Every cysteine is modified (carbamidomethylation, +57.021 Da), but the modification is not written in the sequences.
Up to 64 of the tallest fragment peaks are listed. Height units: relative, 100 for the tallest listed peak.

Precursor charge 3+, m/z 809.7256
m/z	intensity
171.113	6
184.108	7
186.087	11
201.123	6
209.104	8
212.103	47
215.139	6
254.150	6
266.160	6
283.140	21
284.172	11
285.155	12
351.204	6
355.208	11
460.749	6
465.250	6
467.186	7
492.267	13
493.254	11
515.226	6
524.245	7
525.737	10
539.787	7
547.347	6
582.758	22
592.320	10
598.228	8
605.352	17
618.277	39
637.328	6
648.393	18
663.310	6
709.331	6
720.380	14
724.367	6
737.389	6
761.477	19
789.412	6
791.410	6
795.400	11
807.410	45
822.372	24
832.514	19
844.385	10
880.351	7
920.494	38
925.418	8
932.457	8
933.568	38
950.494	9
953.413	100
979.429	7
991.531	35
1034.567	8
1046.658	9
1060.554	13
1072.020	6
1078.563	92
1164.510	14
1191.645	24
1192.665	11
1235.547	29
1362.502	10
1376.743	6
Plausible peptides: {"NAVAHVDDMPNALSALSDLHAHK as its M+1 isotope": 0.90}
Calculated monoisotopic mass: 2425.1808 Da | Explained intensity: 73% | From protein: Hemoglobin subunit alpha (HBA1, P69905) | Protein positions: 69-91 | Taxon: Homo sapiens | Measured neutral mass: 2426.155 Da (M+1 peak) | Stretches of unproven order: N1-A2, A4-H5, H22-K23
Marked peaks:
171.113	6	internal AV
184.108	7	internal PN-CO
186.087	11	b(2)
201.123	6	internal LS
209.104	8	internal AH
212.103	47	internal PN
215.139	6	n/a
254.150	6	n/a
266.160	6	y(2)-H2O
283.140	21	internal PNA
284.172	11	y(2)
285.155	12	b(3)
351.204	6	n/a
355.208	11	y(3)
460.749	6	y(8) 2+
465.250	6	n/a
467.186	7	internal HVDD
492.267	13	y(4)
493.254	11	b(5)
515.226	6	n/a
524.245	7	n/a
525.737	10	b(10) 2+
539.787	7	y(10) 2+
547.347	6	n/a
582.758	22	b(11) 2+
592.320	10	b(6)
598.228	8	n/a
605.352	17	y(5)
618.277	39	b(12) 2+
637.328	6	n/a
648.393	18	n/a
663.310	6	n/a
709.331	6	b(14)-H2O 2+
720.380	14	y(6)
724.367	6	n/a
737.389	6	y(14) 2+
761.477	19	n/a
789.412	6	n/a
791.410	6	n/a
795.400	11	n/a
807.410	45	y(7)
822.372	24	b(8)
832.514	19	n/a
844.385	10	n/a
880.351	7	n/a
920.494	38	y(8)
925.418	8	a(9)
932.457	8	n/a
933.568	38	n/a
950.494	9	n/a
953.413	100	b(9)
979.429	7	n/a
991.531	35	y(9)
1034.567	8	n/a
1046.658	9	n/a
1060.554	13	y(10)-H2O
1072.020	6	b(21) 2+
1078.563	92	y(10)
1164.510	14	b(11)
1191.645	24	y(11)
1192.665	11	n/a
1235.547	29	b(12)
1362.502	10	n/a
1376.743	6	n/a

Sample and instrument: The sample originates from Homo sapiens. Conditions of this sample: material: lung tissue; clinical group: lung adenocarcinoma tumor; method: nanoLC-MS/MS, Q Exactive Plus, data-dependent, label-free. Fragmentation: HCD.